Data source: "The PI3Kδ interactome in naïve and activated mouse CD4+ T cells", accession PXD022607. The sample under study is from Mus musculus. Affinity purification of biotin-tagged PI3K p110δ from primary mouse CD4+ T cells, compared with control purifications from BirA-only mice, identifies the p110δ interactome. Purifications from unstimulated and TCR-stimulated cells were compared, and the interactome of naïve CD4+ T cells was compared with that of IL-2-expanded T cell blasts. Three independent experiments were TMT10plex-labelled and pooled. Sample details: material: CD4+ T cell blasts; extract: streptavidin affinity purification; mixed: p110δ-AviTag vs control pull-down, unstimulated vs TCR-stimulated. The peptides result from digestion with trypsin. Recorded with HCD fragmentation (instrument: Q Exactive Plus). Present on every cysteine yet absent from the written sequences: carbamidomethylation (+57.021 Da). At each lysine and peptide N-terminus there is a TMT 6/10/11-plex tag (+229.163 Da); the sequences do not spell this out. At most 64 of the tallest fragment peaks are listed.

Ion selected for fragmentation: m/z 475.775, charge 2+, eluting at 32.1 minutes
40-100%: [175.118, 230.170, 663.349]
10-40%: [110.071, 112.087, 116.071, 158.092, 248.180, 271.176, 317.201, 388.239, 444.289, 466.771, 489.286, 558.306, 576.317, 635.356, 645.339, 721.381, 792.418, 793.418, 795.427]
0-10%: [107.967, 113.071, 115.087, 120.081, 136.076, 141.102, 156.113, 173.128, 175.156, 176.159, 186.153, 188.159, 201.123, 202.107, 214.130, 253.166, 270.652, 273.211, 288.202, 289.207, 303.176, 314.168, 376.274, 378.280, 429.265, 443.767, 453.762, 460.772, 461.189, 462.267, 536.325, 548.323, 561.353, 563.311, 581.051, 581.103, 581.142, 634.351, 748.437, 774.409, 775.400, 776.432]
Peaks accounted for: 175.12 -> y1+, 230.17 -> tag ion, 663.35 -> b5+, 158.09 -> y1-NH3+, 576.32 -> b4+, 645.34 -> b5-H2O+, 635.36 -> a5+, 466.77 -> p-H2O++, 489.29 -> b3+, 388.24 -> b2+, 112.09 -> immonium R-NH3, 558.31 -> b4-H2O+, 317.20 -> b1+, 271.18 -> y2-NH3+, 634.35 -> y6+, 289.21 -> a1+, 288.20 -> y2+, 548.32 -> a4+, 173.13 -> internal SL-CO, 748.44 -> a6+, 462.27 -> y4+, 776.43 -> b6+, 201.12 -> internal SL, 563.31 -> y5+
Putative peptide: SATSSLR, probability 99%
Formula: C36[13C]4H72N11[15N]O14; Theoretical neutral mass: 949.5395 Da; Matched intensity: 58%; Backbone bonds with an ion: 6 of 6; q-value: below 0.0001; Protein match: Chromatin-remodeling ATPase INO80 (Ino80, Q6ZPV2); Taxon: Mus musculus; Precursor neutral mass: 949.535 Da; Order not shown by the fragments: none